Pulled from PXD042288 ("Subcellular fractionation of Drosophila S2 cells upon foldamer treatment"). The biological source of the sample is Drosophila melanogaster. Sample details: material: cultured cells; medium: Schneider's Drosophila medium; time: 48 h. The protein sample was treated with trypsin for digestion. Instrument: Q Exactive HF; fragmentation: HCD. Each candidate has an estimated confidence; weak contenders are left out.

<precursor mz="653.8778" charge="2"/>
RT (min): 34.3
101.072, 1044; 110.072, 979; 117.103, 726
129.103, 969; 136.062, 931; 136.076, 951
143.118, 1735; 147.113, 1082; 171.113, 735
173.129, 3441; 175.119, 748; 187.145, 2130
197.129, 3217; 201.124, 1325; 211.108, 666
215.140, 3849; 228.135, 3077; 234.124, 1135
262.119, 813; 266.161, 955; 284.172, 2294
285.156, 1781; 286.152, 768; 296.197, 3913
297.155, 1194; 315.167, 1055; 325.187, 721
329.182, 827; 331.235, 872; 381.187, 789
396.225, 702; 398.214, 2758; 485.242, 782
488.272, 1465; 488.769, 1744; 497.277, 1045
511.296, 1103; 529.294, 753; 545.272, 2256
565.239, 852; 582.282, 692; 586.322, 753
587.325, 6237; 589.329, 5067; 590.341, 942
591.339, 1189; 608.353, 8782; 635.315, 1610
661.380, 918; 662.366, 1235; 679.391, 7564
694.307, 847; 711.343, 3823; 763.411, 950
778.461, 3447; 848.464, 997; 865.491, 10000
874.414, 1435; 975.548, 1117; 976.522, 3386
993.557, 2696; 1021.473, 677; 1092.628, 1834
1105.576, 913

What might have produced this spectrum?
LTVQSVAPINHK (confidence 0.99)

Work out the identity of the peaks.
101.072 (Q immonium), 110.072 (H immonium), 129.103 (y1-18), 143.118 (internal VA-28), 147.113 (y1), 171.113 (internal VA), 173.129 (internal TV-28), 187.145 (a2), 197.129 (b2-18), 201.124 (internal TV), 215.140 (b2), 228.135 (internal VQ), 266.161 (y2-18), 284.172 (y2), 296.197 (b3-18), 297.155 (internal VQS-18), 315.167 (internal VQS), 325.187 (internal PIN), 329.182 (internal TVQ), 381.187 (y3-17), 396.225 (internal APIN), 398.214 (y3), 488.272 (y9-18^2), 488.769 (y9-17^2), 497.277 (y9^2), 511.296 (y4), 529.294 (b5), 608.353 (y5), 662.366 (y6-17), 679.391 (y6), 778.461 (y7), 848.464 (y8-17), 865.491 (y8), 975.548 (y9-18), 976.522 (y9-17), 993.557 (y9), 1092.628 (y10)

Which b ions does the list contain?
b2 and b5.

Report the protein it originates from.
Replication protein A 70 kDa DNA-binding subunit (RPA1, Q24492), residues 572 to 583.